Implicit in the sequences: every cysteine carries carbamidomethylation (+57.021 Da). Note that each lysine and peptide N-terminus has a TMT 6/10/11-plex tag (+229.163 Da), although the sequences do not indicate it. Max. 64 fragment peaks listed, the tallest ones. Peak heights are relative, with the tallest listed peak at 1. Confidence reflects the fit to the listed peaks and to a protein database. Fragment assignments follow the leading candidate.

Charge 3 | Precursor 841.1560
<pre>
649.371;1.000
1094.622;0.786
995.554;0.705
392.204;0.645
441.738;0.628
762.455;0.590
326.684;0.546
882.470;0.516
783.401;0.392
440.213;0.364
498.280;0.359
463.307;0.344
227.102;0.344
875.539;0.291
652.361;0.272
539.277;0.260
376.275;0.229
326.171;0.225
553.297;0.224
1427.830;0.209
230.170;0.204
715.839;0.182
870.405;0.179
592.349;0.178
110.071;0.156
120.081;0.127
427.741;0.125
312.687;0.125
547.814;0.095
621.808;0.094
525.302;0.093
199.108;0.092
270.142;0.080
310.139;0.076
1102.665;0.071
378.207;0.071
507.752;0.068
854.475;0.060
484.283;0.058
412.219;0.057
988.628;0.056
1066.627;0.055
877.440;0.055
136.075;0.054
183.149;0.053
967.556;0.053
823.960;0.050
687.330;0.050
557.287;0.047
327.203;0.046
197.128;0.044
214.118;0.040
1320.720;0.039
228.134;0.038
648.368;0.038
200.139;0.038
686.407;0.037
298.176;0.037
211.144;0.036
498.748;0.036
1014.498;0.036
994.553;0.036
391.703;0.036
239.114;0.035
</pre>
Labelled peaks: 376.275 y1, 463.307 y2, 592.349 y3, 649.371 y4, 762.455 y5, 875.539 y6, 988.628 y7, 1102.665 y8, 1427.830 y11, 539.277 b3, 270.142 b3++, 652.361 b4, 326.684 b4++, 783.401 b5, 392.204 b5++, 882.470 b6, 441.738 b6++, 995.554 b7, 498.280 b7++, 1094.622 b8, 547.814 b8++, 1320.720 b10, 823.960 b13++, 854.475 a6, 967.556 a7, 1066.627 a8, 197.128 internal-VP, 199.108 internal-PE-CO, 200.139 internal-NL-CO, 214.118 internal-VN, 227.102 internal-PE, 228.134 internal-NL, 326.171 internal-VPE, 327.203 internal-VNL, 440.213 internal-PEVN, 553.297 internal-PEVNL, 110.071 H immonium, 230.170 tag ion
Candidate: GHDIMVLVPEVNLLLGESK (99%)
Modified residues: only the fixed ones
Matched intensity: 85%
Order not shown by the fragments: G1-D3, P9-E10

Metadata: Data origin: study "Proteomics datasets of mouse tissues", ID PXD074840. Sample: Mus musculus. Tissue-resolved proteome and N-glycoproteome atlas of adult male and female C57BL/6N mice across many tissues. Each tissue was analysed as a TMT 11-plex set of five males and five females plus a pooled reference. Experimental condition: strain: C57BL/6N; sex: male and female mixed in TMT set. The digest was prepared with trypsin. Instrument: Orbitrap Exploris 240; fragmentation: HCD.